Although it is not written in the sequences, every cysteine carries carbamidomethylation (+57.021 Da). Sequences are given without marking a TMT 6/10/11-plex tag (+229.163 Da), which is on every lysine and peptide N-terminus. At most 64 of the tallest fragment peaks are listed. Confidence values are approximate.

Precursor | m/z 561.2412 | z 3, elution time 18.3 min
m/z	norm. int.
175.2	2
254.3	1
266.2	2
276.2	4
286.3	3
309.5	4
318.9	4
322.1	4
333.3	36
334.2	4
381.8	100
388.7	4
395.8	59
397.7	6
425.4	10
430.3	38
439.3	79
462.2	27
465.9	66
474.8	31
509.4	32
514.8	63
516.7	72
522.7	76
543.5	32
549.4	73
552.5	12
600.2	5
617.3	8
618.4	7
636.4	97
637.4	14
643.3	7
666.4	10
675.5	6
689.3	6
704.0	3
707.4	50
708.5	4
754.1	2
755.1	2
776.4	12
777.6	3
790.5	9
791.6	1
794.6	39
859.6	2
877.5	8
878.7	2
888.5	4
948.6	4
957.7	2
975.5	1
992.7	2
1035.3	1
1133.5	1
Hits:
1. S[Phospho]CPSFSASSEGTR, probability 75%
2. SCPS[Phospho]FSASSEGTR, probability 20%
Too few site-determining ions to place the modification firmly.
Protein's organism: Homo sapiens; Measured neutral mass: 1680.702 Da
Ion assignments for the first candidate:
175.2: y1
276.2: y2
333.3: y3
462.2: y4
549.4: y5
636.4: y6
318.9: y6++
707.4: y7
794.6: y8
397.7: y8++
514.8: y10++
888.5: b5
975.5: b6
1133.5: b8
675.5: b10++
704.0: b11++
776.4: y8-H2O
388.7: y8-H2O++
790.5: b5-H3PO4
877.5: b6-H3PO4
439.3: b6-H3PO4++
948.6: b7-H3PO4
474.8: b7-H3PO4++
666.4: b10-H2O++
637.4: y6 iso1
708.5: y7 iso1
791.6: b5-H3PO4 iso1

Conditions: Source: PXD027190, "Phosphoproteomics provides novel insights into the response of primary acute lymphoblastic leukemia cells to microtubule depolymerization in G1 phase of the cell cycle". The origin of the sample is Homo sapiens. Experimental condition: strain: ALL-5 primary acute lymphoblastic leukemia cells; material: cells (G1 phase, elutriated); health: acute lymphoblastic leukemia; medium: Iscove's Modified Dulbecco's Medium with supplements; extract: phosphopeptide enriched (TiO2 and Fe-NTA). Enzyme used for proteolysis: trypsin. Note that the instrument was Orbitrap Fusion Lumos. Fragment tolerance: 0.5 m/z.